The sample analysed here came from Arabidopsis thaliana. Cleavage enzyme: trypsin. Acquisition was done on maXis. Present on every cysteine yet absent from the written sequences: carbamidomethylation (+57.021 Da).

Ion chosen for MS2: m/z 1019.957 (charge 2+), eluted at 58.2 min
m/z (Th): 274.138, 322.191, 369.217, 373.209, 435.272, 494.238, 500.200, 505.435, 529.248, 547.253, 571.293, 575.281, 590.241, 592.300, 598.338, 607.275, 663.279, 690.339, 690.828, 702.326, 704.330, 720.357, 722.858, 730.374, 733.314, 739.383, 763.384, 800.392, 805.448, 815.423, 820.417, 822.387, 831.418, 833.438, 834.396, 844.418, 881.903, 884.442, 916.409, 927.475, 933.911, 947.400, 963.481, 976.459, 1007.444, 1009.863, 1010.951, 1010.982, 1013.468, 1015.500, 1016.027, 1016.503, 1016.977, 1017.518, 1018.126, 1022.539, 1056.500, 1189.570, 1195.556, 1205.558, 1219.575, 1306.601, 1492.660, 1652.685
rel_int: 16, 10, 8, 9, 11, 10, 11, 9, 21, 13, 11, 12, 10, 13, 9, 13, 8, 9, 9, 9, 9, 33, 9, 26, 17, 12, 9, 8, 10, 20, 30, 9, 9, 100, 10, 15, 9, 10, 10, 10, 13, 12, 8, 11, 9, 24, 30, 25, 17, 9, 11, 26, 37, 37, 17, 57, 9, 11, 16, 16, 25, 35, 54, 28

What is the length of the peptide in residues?
The peptide has 17 residues.

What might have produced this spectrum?
- TATLCN(deam)ASYDEDVYIFR (0.95)

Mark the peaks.
274.14 b3
322.19 y2
369.22 b4-H2O
435.27 y3
529.25 b5-H2O
547.25 b5
598.34 y4
733.31 b7
933.91 y15^2
1010.95 precursor-H2O^2
1056.50 y8
1219.58 y9
1306.60 y10
1492.66 y12
1652.69 y13

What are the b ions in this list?
b3, b5 and b7.

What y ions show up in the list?
y2, y3, y4, y8, y9, y10, y12, y13 and y15.

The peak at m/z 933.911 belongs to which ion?
m/z 933.911 is assigned as y15^2, that is, the last 15 residues (TLCNASYDEDVYIFR), charge 2+.